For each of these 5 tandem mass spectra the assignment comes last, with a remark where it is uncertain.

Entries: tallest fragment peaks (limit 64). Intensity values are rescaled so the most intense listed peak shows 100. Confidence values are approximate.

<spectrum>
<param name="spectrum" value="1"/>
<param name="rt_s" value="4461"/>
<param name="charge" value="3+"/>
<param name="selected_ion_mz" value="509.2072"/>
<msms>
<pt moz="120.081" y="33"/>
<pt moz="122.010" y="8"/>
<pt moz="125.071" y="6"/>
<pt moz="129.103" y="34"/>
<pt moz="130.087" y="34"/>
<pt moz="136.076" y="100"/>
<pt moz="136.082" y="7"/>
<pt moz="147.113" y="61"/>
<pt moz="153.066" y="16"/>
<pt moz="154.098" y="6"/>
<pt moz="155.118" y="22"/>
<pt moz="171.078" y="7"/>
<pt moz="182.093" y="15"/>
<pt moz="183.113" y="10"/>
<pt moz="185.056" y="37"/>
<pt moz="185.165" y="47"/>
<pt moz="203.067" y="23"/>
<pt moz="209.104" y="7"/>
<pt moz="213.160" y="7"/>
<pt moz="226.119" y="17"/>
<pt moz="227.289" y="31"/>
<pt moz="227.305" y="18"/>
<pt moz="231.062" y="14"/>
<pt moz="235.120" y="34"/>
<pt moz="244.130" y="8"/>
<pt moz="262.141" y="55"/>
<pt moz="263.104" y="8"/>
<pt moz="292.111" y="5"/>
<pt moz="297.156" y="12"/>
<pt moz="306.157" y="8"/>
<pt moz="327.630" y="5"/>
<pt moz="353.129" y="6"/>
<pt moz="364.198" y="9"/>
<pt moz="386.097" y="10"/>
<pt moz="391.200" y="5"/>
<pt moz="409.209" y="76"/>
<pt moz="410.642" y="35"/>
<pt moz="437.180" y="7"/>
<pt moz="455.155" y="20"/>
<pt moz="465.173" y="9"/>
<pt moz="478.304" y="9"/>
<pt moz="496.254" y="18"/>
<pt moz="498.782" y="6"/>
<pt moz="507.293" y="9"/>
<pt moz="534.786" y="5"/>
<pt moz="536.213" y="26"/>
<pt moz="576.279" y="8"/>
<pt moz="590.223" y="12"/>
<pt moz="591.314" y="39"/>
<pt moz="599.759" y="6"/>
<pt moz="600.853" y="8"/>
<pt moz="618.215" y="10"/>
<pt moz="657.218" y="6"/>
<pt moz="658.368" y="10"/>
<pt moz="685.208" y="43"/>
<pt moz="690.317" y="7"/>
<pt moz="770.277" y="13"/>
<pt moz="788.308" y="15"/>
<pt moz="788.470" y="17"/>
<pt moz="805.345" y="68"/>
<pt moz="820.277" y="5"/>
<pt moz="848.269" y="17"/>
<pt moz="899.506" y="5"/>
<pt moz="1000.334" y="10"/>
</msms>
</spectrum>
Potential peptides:
#1 DDPHAC[Methylthio]YST[Dehydrated]VFDK (confidence 85%)
#2 another sequence or form (confidence 15%)
Mods: methylthio (MMTS) blocking on C6 and dehydration on T9 | Theoretical neutral mass: 1524.6014 Da | Precursor error: -1.0 ppm | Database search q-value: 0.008 | Protein match: Albumin (ALB, P02769) | Residues whose order the peaks leave open: T9-V10
Labelled peaks: 120.081 is imm F | 129.103 is y1-H2O | 130.087 is y1-NH3 | 136.076 is imm Y | 147.113 is y1 | 153.066 is internal-ST[Dehydrated]-H2O | 155.118 is internal-T[Dehydrated]V-CO | 171.078 is internal-ST[Dehydrated] | 183.113 is internal-T[Dehydrated]V | 203.067 is a2 | 209.104 is internal-HA | 231.062 is b2 | 235.120 is internal-PH | 244.130 is y2-H2O | 262.141 is y2 | 263.104 is internal-FD | 306.157 is internal-PHA | 391.200 is y3-H2O | 409.209 is y3 | 437.180 is a4 | 455.155 is internal-PHAC[Methylthio] | 465.173 is b4 | 536.213 is b5 | 591.314 is y5 | 599.759 is y10++ | 618.215 is internal-PHAC[Methylthio]Y | 657.218 is a6 | 685.208 is b6 | 820.277 is a7 | 848.269 is b7 | 1000.334 is b9-H2O

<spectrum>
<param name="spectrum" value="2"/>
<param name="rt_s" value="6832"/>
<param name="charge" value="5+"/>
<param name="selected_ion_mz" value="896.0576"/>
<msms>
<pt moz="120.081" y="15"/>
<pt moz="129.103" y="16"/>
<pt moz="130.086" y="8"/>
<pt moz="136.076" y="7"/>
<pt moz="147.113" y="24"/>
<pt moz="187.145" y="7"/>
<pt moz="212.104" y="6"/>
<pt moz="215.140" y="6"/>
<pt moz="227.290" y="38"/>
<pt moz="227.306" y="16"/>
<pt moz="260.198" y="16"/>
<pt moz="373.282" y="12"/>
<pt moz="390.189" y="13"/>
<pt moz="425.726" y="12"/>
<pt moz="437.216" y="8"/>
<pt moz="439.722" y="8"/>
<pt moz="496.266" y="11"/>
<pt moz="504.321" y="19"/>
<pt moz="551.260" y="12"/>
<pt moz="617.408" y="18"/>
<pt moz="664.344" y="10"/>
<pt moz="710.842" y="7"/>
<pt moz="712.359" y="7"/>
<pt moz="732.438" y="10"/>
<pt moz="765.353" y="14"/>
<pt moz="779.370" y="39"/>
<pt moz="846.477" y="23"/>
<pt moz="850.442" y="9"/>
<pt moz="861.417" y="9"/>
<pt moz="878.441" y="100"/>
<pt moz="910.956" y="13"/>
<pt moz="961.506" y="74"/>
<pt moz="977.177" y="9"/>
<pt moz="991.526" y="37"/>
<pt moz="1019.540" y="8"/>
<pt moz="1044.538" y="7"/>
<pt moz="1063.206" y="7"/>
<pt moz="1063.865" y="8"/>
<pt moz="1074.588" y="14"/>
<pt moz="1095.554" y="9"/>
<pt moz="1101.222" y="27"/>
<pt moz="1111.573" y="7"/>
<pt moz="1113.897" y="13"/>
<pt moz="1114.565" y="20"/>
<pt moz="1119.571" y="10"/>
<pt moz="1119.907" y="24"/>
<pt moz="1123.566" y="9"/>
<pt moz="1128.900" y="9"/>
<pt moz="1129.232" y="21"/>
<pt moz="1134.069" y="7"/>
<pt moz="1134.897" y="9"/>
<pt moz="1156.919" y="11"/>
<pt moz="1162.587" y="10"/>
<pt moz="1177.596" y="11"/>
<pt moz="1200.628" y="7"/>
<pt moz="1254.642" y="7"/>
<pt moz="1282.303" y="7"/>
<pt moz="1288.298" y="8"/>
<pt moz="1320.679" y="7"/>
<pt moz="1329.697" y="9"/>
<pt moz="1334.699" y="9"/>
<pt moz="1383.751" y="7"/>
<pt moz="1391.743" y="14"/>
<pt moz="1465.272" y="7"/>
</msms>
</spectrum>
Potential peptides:
#1 LGEHNIDVLEGNEQFINAAKIITHPNFN[Deamidated]GNTLDNDIMLIK (confidence 55%)
#2 LGEHNIDVLEGNEQFIN[Deamidated]AAKIITHPNFNGNTLDNDIMLIK (confidence 15%)
#3 LGEHNIDVLEGNEQFINAAKIITHPN[Deamidated]FNGNTLDNDIMLIK (confidence 10%)
#4 LGEHNIDVLEGNEQFINAAKIITHPNFNGN[Deamidated]TLDNDIMLIK (confidence 10%)
Protein match: Trypsin (P00761)
Labelled peaks (first sequence): 120.081 is imm F | 129.103 is y1-H2O | 130.086 is y1-NH3 | 147.113 is y1 | 187.145 is y3++ | 212.104 is internal-PN | 215.140 is internal-IT | 260.198 is y2 | 373.282 is y3 | 390.189 is b7++ | 437.216 is b4 | 439.722 is b8++ | 496.266 is b9++ | 504.321 is y4 | 551.260 is b5 | 617.408 is y5 | 664.344 is b6 | 710.842 is b13++ | 732.438 is y6 | 779.370 is b7 | 846.477 is y7 | 850.442 is a8 | 861.417 is b8-NH3 | 878.441 is b8 | 961.506 is y8 | 991.526 is b9 | 1019.540 is y27+++ | 1063.206 is b29+++ | 1074.588 is y9 | 1101.222 is b30+++ | 1119.571 is y30+++ | 1119.907 is y30+++ isotope | 1134.069 is y20-NH3++ | 1134.897 is b31+++ | 1162.587 is y31+++ | 1177.596 is b11 | 1320.679 is b24-NH3++ | 1334.699 is y24++

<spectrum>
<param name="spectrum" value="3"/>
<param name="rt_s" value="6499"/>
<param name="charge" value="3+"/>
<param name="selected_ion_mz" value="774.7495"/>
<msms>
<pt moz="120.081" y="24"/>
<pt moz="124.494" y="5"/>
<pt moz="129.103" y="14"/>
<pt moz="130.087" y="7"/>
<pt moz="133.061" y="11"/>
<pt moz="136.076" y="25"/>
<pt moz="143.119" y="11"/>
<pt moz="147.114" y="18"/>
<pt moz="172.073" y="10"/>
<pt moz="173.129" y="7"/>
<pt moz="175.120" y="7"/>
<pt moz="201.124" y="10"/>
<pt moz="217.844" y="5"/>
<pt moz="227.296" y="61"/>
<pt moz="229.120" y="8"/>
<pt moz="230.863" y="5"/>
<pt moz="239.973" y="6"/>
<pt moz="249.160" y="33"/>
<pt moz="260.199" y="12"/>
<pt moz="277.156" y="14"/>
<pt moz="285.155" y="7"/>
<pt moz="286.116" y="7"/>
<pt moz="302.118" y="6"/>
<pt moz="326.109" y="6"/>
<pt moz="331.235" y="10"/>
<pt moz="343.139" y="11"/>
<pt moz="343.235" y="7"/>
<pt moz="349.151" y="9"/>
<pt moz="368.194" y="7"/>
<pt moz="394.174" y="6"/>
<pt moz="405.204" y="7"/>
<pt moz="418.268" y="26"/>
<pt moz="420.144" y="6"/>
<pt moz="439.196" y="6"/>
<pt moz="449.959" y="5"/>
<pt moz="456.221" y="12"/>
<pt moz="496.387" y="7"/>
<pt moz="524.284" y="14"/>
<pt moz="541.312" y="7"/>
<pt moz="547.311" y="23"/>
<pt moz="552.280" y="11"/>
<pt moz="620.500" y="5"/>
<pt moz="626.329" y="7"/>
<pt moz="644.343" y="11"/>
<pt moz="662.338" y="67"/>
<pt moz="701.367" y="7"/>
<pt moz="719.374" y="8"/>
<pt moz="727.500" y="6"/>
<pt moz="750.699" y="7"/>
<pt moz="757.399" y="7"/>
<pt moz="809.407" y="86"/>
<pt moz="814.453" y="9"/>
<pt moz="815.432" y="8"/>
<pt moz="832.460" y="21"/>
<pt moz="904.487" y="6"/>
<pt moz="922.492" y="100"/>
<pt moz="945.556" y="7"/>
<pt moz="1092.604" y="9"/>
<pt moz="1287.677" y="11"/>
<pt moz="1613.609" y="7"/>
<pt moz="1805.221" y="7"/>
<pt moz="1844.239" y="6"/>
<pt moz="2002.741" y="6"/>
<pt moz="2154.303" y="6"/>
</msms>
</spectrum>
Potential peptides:
#1 IYGQTVGIIGNNGILFN[Deamidated]ESALK (confidence 99%)
Mods: deamidation on N17 | Theoretical neutral mass: 2321.2267 Da | Precursor error: -0.0 ppm | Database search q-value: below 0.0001 | Residues whose order the peaks leave open: I1-Y2, G3-G7, I9-N12, F16-N17
Labelled peaks: 120.081 is imm F | 129.103 is y1-H2O | 130.087 is y1-NH3 | 136.076 is imm Y | 147.114 is y1 | 172.073 is internal-GN | 201.124 is y4-NH3++ | 249.160 is a2 | 260.199 is y2 | 277.156 is b2 | 285.155 is internal-IGN | 286.116 is internal-GNN | 331.235 is y3 | 343.139 is internal-GNNG | 349.151 is internal-YGQ | 405.204 is y7++ | 418.268 is y4 | 547.311 is y5 | 644.343 is b6-H2O | 701.367 is b7-H2O | 719.374 is b7 | 809.407 is y7 | 814.453 is b8-H2O | 815.432 is b8-NH3 | 832.460 is b8 | 904.487 is y8-H2O | 922.492 is y8 | 1092.604 is y10 | 1287.677 is b13

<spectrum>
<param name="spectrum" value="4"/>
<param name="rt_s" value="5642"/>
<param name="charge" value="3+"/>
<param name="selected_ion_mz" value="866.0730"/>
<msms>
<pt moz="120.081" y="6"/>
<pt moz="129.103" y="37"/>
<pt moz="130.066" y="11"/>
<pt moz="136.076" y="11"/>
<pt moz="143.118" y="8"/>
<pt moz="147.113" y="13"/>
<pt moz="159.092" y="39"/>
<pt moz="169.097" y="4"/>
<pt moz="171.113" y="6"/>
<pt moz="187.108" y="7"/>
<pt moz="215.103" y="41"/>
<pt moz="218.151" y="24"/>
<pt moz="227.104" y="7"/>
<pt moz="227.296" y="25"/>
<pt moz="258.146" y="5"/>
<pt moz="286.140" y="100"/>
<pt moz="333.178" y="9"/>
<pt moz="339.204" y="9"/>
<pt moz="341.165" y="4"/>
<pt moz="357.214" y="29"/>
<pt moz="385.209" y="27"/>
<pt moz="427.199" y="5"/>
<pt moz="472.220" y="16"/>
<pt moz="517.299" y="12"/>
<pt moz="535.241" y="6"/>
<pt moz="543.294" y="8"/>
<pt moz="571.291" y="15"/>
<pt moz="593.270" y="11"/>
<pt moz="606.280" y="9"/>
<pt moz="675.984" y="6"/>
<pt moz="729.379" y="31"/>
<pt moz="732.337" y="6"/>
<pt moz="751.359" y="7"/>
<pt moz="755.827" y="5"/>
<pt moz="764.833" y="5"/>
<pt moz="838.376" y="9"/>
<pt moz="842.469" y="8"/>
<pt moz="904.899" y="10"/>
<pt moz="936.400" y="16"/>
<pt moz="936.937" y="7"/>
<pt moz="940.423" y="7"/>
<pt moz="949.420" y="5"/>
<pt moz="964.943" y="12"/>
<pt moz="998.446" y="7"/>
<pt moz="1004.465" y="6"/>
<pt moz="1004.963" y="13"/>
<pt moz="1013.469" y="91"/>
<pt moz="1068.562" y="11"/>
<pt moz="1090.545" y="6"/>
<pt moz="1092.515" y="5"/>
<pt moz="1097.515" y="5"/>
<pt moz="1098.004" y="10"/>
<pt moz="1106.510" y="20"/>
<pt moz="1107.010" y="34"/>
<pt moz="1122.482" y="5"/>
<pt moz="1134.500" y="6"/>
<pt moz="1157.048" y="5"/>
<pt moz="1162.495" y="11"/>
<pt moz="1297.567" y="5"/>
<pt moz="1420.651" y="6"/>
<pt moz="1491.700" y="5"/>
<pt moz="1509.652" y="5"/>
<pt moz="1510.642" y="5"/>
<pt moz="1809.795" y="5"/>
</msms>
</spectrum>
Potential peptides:
#1 VDAVWPGWGHASENPELPDALDAK, carrying a sodium ion in place of a proton (+21.982 Da) at an undetermined site (confidence 90%)
Labelled peaks: 129.103 is y1-H2O | 143.118 is internal-AV-CO | 147.113 is y1 | 159.092 is imm W | 171.113 is internal-AV | 187.108 is a2 | 215.103 is b2 | 218.151 is y2 | 227.104 is internal-PE | 258.146 is a3 | 286.140 is b3 | 333.178 is y3 | 341.165 is internal-WPG | 357.214 is a4 | 385.209 is b4 | 472.220 is internal-DAVW | 517.299 is y5 | 535.241 is internal-PGWGH | 543.294 is a5 | 571.291 is b5 | 606.280 is internal-PGWGHA | 729.379 is y7 | 755.827 is b14-H2O++ | 764.833 is b14++ | 842.469 is y8 | 964.943 is y18++ | 1004.465 is y19-H2O++ | 1004.963 is y19-NH3++ | 1013.469 is y19++ | 1068.562 is y10 | 1098.004 is y20-NH3++ | 1106.510 is y20++ | 1107.010 is y20++ isotope | 1420.651 is y13 | 1491.700 is y14 | 1510.642 is b14-H2O

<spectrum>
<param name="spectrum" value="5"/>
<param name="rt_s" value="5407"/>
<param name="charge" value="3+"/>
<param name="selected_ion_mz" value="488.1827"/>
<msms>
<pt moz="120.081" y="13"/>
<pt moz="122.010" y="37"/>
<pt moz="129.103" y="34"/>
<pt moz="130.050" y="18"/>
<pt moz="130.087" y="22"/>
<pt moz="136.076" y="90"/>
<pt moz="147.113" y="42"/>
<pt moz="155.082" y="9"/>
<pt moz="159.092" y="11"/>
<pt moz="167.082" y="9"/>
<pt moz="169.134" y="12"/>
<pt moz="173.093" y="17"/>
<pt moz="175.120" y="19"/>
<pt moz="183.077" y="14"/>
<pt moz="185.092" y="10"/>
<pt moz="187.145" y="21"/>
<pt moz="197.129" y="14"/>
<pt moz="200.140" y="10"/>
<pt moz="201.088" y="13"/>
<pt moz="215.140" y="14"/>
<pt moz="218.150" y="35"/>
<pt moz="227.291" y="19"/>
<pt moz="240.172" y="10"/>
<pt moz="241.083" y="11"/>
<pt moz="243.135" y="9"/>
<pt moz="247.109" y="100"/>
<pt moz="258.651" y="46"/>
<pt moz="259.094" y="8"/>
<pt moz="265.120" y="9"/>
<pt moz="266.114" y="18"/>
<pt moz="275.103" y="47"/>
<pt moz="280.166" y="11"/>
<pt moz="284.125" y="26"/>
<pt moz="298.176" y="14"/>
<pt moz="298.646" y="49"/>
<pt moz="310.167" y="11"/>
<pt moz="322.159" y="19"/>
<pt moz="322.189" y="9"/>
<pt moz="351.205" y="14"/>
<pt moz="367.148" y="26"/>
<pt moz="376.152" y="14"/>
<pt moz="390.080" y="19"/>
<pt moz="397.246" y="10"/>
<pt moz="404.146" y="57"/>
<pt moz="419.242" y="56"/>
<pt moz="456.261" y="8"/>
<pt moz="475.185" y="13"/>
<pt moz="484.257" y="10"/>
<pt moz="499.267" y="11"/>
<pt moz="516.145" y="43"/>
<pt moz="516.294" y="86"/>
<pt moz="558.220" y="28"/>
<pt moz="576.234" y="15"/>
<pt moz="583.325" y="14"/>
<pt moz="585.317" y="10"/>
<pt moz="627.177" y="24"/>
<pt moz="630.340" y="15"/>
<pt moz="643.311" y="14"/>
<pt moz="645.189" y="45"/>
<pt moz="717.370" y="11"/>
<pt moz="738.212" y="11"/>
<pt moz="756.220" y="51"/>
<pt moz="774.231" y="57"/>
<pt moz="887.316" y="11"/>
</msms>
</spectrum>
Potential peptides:
#1 EYEAT[Dehydrated]LEEC[Methylthio]C[Methylthio]AK (confidence 75%)
#2 EYE[Dehydrated]ATLEEC[Methylthio]C[Methylthio]AK (confidence 5%)
#3 another sequence or form (confidence 20%)
Protein match: Albumin (ALB, P02769)
Labelled peaks (first sequence): 129.103 is y1-H2O | 130.087 is y1-NH3 | 136.076 is imm Y | 147.113 is y1 | 200.140 is y2-H2O | 218.150 is y2 | 265.120 is a2 | 266.114 is internal-EAT[Dehydrated]-H2O | 275.103 is b2-H2O | 284.125 is internal-EAT[Dehydrated] | 367.148 is y3 | 404.146 is b3-H2O | 475.185 is b4-H2O | 516.145 is y4 | 558.220 is b5-H2O | 576.234 is b5 | 627.177 is y5-H2O | 645.189 is y5 | 756.220 is y6-H2O | 774.231 is y6 | 887.316 is y7

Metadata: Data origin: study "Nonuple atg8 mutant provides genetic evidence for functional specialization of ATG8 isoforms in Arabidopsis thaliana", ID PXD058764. Sample from Arabidopsis thaliana. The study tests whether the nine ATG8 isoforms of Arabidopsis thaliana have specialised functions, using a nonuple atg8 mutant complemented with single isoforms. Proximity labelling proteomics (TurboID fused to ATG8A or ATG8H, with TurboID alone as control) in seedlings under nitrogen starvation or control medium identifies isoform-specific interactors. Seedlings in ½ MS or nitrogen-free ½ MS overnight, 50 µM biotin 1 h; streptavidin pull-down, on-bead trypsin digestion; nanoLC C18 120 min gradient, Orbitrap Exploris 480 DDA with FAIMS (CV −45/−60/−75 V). Sample details: strain: Col-0; material: seedlings, 7-day-old; extract: streptavidin pull-down of biotinylated proteins, on-bead trypsin digest. Digestion was done with trypsin. How were the spectra acquired? On Orbitrap Exploris 480, using HCD.